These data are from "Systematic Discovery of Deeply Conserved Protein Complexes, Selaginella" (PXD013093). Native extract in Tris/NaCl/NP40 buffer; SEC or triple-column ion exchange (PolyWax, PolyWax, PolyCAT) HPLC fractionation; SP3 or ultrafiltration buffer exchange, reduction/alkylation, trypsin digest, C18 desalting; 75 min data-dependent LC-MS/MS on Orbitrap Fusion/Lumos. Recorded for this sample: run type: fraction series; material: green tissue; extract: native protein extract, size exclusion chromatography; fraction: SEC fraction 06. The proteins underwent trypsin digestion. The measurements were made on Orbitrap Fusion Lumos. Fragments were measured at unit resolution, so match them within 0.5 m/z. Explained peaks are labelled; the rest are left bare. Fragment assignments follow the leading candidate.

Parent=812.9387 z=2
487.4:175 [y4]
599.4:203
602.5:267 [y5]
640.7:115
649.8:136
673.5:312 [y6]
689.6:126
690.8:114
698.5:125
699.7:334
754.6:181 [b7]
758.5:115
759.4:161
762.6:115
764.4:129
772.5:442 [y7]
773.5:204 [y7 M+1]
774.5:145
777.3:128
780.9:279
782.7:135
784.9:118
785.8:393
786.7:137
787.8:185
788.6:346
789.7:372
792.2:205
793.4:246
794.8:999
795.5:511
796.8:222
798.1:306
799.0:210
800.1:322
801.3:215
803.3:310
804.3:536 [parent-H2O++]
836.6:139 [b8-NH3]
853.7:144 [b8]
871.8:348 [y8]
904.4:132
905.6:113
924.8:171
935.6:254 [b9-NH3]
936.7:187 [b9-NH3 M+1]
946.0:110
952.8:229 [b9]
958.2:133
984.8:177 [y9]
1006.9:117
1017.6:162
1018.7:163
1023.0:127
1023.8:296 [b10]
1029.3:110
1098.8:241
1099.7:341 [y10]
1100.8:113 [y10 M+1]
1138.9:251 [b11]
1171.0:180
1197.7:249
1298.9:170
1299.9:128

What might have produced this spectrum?
IQNVADIVVADPSQR, 0.99

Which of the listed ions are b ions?
b7, b8, b9, b10 and b11.

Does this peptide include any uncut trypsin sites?
None were missed.

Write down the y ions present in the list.
y4, y5, y6, y7, y8, y9 and y10.

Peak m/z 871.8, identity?
mz=871.8; ion=y8; description=the last 8 residues (VVADPSQR), charge 1+